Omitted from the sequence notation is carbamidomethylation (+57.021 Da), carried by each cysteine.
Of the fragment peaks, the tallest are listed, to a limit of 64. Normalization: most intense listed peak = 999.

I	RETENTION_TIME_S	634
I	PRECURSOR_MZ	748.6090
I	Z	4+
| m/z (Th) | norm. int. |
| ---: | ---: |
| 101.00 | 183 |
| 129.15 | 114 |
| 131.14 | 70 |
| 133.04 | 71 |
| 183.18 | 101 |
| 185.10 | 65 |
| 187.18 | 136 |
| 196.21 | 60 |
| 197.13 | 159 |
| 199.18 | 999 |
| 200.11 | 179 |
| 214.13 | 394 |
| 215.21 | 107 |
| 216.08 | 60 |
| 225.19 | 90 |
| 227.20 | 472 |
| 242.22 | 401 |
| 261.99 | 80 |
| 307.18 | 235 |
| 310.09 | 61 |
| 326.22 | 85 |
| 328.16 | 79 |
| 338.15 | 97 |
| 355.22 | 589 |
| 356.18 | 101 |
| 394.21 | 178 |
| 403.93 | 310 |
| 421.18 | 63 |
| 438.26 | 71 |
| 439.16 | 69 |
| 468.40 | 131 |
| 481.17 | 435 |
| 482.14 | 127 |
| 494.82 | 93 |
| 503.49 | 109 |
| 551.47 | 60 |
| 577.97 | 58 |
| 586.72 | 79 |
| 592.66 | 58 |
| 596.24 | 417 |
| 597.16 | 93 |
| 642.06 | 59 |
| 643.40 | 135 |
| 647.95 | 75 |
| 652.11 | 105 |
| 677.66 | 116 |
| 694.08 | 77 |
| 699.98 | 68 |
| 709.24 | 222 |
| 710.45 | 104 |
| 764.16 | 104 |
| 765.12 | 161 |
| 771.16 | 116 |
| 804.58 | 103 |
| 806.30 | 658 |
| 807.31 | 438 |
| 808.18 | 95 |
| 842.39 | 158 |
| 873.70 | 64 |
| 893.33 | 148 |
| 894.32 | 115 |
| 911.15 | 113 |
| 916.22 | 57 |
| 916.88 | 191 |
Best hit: LLQLLTCSSDDRGHSSLTNSPLDSSCK
P(correct): 99%
Elemental formula: C121H203N37O47S2 | Residues whose order the peaks leave open: T6-N19, C26-K27
Identified fragments: [(199.18, "a2"), (806.30, "y7"), (355.22, "b3"), (227.20, "b2"), (807.31, "y7 isotope"), (481.17, "y4"), (596.24, "y5"), (403.93, "y7++"), (307.18, "y2"), (709.24, "y6"), (394.21, "y3"), (842.39, "b7 or b15++"), (893.33, "y8"), (468.40, "b4"), (482.14, "y4 isotope"), (129.15, "y1-H2O"), (804.58, "y22+++"), (356.18, "b3 isotope"), (338.15, "b3-NH3"), (597.16, "y5 isotope")]

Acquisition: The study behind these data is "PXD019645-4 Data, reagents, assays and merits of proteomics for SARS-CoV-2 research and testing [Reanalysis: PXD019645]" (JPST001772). Spectral libraries for DIA and PRM assays of viral proteins were also generated. Protein digestion was performed with trypsin. Spectra from Orbitrap Fusion Lumos. Fragment masses are of low resolution, good to about 0.5 m/z.